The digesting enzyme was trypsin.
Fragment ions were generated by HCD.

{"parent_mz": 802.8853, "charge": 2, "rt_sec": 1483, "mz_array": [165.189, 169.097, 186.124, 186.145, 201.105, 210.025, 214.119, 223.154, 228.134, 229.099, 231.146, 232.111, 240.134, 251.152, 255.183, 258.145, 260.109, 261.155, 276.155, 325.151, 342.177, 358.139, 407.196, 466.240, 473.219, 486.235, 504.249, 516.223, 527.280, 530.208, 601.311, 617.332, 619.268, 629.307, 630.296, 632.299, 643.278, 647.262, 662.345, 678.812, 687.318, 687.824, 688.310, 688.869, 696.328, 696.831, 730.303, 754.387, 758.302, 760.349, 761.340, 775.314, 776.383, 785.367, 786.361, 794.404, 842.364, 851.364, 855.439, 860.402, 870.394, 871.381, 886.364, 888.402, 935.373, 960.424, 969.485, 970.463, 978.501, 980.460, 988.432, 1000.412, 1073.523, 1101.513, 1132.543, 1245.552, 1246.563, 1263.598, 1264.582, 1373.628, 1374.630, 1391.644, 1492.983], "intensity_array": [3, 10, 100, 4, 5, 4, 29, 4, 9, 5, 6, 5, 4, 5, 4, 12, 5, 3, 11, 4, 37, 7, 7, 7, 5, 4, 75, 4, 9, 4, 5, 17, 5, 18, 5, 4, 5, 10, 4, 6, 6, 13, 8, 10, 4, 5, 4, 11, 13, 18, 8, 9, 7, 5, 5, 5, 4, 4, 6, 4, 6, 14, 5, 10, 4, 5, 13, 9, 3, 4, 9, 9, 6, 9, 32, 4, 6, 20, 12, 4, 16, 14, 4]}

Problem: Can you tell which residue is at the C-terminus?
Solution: That is lysine (K).

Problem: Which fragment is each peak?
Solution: 276.155 [y2]; 407.196 [y3]; 504.249 [y4]; 617.332 [y5]; 754.387 [y6]; 855.439 [y7]; 969.485 [y8]; 1132.543 [y9]; 1263.598 [y10]; 632.299 [y10 2+]; 1391.644 [y11]; 696.328 [y11 2+]; 214.119 [b2]; 342.177 [b3]; 473.219 [b4]; 851.364 [b7]; 988.432 [b8]; 1101.513 [b9]; 258.145 [y2-H2O]; 486.235 [y4-H2O]; 1246.563 [y10-NH3]; 1373.628 [y11-H2O]; 1374.630 [y11-NH3]; 687.318 [y11-H2O 2+]; 325.151 [b3-NH3]; 186.124 [a2]; 1073.523 [a9]; 201.105 [PM-CO internal]; 223.154 [HL-CO internal]; 228.134 [VQ internal]; 229.099 [PM internal]; 232.111 [QM-CO internal]; 251.152 [HL internal]; 260.109 [QM internal]; 466.240 [NTHL internal]; 516.223 [YNTH internal]; 696.831 [y11 2+ isotope]

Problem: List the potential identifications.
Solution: NVQMYNTHLPMEK [near certain]

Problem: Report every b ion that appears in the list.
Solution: b2, b3, b4, b7, b8 and b9.

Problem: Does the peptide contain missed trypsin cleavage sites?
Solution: No missed sites.